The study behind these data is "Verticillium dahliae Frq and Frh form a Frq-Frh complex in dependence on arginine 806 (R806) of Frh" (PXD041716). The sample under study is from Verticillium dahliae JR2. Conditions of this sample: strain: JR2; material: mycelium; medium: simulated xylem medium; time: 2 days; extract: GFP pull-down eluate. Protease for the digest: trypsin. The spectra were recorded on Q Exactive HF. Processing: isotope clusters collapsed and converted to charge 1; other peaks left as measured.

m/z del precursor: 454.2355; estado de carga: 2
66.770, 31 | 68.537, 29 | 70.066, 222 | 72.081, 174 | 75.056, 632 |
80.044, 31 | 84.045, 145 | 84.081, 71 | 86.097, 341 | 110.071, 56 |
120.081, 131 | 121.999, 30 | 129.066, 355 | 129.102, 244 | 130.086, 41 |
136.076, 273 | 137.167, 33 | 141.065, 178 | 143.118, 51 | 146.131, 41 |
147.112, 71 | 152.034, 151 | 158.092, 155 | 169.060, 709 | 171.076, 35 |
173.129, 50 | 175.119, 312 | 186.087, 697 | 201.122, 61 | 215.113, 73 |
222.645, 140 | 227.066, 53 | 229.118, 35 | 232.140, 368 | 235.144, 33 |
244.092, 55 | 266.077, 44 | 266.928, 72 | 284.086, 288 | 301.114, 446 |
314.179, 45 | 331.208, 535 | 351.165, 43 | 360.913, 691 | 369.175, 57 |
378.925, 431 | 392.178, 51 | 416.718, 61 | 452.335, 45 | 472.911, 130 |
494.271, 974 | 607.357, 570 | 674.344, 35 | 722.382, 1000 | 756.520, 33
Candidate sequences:
- GQDLYVGR | 0.99
Modified residues: none
Monoisotopic mass: 906.4559 Da
Precursor mass error: +0.6 ppm
Cleavages seen: 6 of 7
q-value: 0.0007
Residues the ladder does not order: G1-Q2
Marked peaks: y6 at 722.382; y4 at 494.271; b2-NH3 at 169.060; b2 at 186.087; y5 at 607.357; y3 at 331.208; b3 at 301.114; y2 at 232.140; imm(L/I) at 86.097; y1 at 175.119; b3-NH3 at 284.086; imm(Y) at 136.076; imm(V) at 72.081; a2 at 158.092; imm(Q-NH3) at 84.045; y2-NH3 at 215.113; int(DL-CO) at 201.122; y7-H2O 2+ at 416.718; int(QD) at 244.092; int(DLY) at 392.178; y3-NH3 at 314.179; int(DL) at 229.118